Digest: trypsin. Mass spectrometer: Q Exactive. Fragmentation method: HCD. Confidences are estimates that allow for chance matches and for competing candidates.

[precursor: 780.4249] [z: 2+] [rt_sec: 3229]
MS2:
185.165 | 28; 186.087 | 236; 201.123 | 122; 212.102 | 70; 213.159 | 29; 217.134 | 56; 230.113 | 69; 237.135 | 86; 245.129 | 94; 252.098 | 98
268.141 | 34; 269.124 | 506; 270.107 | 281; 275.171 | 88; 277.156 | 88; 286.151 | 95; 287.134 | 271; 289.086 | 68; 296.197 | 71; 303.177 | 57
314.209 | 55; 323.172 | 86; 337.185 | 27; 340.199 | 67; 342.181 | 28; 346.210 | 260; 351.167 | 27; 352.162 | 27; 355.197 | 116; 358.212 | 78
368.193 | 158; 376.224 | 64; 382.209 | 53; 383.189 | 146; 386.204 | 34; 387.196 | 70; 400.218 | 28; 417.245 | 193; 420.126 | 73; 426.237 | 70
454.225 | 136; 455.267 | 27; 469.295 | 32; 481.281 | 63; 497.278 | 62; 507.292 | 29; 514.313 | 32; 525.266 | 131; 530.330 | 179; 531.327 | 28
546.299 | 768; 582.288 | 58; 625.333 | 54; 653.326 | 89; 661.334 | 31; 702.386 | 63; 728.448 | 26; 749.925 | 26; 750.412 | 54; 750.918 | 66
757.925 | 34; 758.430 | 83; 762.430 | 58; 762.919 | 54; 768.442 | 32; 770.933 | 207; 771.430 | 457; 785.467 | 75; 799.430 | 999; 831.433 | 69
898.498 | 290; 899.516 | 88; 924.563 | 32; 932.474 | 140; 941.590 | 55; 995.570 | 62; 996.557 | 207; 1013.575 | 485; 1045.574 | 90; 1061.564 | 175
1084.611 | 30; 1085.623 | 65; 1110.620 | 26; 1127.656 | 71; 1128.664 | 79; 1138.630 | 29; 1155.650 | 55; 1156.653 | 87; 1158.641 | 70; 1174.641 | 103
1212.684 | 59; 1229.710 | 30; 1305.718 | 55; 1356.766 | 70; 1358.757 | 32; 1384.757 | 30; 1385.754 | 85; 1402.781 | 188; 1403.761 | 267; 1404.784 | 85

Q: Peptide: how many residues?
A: It has 16 residues.

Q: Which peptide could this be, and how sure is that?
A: GQTVLYVPGDLAAGAK 99%

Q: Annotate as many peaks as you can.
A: 799.430: y9; 269.124: b3-H2O; 898.498: y10; 270.107: b3-NH3; 287.134: b3; 346.210: y4; 186.087: b2; 417.245: y5; 530.330: y6; 1061.564: y11; 368.193: b4-H2O; 525.266: int(PGDLAA); 201.123: y2-NH3; 1174.641: y12; 277.156: int(LY); 275.171: y3; 296.197: int(TVL-H2O); 1356.766: y14-H2O; 212.102: int(QT-H2O); 230.113: int(QT); 376.224: int(VLY); 481.281: b5-H2O; 702.386: y8; 314.209: int(TVL); 386.204: b4; 213.159: int(VL); 185.165: int(VL-CO); 400.218: y9++

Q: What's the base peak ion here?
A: Ion y9 is the peak at m/z 799.430: the last 9 residues (PGDLAAGAK), charge 1+.